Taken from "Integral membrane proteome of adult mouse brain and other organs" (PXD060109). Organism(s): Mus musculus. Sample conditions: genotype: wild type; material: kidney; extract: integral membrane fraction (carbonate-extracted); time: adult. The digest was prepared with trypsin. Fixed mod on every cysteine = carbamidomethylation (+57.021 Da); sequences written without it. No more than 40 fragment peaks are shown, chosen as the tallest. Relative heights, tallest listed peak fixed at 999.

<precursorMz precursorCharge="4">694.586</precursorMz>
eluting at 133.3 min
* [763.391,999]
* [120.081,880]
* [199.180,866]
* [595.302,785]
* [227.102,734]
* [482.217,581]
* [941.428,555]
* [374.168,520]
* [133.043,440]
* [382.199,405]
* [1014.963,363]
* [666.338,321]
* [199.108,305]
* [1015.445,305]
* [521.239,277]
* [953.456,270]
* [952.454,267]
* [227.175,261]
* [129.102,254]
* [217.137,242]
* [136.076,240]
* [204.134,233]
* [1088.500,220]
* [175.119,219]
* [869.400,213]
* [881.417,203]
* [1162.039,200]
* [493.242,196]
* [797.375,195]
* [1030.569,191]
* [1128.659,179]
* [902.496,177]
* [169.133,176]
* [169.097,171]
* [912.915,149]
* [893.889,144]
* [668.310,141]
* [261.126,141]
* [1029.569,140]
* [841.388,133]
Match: LIPEFFFGSGSCVRPSACPALFCR
Conf.: 99%
Chemical formula: C125H187N33O33S3; Cleavages seen: 13 of 23; Organism: Mus musculus; Neutral mass: 2774.315 Da; Stretches of unproven order: P3-E4, G10-S11, C12-C18, F22-C23
Peaks accounted for:
120.081	immonium F
133.043	immonium C(cam)
169.097	internal PA
175.119	y1
199.108	internal PE-CO
199.180	a2
227.102	internal PE
227.175	b2
374.168	internal PEF
382.199	y6++
482.217	y3
521.239	internal PEFF
595.302	y4
666.338	y5
668.310	internal PEFFF
763.391	y6
797.375	y13++
869.400	y15++
912.915	y16++
941.428	y17++
1014.963	y18++
1088.500	y19++
1162.039	y20++